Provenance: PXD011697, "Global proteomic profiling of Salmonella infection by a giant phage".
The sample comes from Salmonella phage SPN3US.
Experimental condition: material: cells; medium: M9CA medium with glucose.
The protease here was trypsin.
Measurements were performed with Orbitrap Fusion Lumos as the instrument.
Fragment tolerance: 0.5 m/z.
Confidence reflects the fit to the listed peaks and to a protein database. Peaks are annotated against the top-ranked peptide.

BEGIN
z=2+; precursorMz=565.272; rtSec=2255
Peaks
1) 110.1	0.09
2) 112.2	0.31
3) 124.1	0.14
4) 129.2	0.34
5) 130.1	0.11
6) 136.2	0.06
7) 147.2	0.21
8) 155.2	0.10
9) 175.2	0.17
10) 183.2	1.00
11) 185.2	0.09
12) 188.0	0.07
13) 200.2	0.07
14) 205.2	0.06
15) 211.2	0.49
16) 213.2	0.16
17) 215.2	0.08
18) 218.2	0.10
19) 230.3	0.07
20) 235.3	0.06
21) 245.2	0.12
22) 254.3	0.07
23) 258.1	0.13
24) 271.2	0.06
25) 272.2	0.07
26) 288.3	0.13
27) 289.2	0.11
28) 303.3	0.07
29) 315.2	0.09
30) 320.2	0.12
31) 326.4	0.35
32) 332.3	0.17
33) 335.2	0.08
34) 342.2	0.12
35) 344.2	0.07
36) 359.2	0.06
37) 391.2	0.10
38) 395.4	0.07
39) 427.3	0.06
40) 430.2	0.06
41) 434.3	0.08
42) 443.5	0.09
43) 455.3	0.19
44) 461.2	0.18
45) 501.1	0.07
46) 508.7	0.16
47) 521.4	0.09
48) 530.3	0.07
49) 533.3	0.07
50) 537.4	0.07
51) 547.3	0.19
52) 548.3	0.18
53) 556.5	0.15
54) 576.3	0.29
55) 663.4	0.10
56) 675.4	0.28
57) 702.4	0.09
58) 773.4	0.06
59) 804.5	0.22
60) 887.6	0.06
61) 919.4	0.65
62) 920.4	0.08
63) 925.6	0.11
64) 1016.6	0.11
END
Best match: no reliable match